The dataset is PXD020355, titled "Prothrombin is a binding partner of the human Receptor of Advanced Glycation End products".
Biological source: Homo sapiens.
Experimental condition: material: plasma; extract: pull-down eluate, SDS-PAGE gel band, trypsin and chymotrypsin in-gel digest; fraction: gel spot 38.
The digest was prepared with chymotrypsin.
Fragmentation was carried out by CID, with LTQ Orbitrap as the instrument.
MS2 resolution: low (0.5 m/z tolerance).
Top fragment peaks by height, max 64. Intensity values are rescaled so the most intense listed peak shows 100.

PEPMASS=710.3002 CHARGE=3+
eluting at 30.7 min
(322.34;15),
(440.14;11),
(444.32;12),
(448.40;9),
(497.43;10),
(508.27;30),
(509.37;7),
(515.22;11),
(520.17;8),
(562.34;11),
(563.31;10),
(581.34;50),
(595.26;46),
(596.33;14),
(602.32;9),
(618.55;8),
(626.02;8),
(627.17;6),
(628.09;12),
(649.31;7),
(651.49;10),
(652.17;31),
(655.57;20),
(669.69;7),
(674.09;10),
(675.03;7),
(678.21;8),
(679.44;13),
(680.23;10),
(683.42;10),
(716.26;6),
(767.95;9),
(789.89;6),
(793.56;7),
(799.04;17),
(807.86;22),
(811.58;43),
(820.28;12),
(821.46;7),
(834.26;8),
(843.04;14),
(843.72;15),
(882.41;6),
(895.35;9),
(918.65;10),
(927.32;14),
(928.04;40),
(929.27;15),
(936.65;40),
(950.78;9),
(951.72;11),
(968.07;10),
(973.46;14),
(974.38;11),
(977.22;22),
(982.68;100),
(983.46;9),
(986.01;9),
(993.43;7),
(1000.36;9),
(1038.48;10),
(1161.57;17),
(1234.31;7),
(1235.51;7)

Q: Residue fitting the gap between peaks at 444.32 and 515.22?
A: The two peaks differ by 70.90; this matches alanine (A), residue mass 71.04.

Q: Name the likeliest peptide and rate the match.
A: SAVGEASIC(+57.02)EDDWNSGERF
Confidence in the match: 99%

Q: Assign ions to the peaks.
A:
mz,ion
322.34,y2
444.32,b5
448.40,y7++
508.27,y4
509.37,y4 isotope
515.22,b6
595.26,y5
596.33,y5 isotope
602.32,b7
628.09,y10++
767.95,b14++
807.86,y13++
811.58,b15++
895.35,y7
936.65,y16++
973.46,b18-H2O++
982.68,b18++
986.01,y17++
993.43,y8-NH3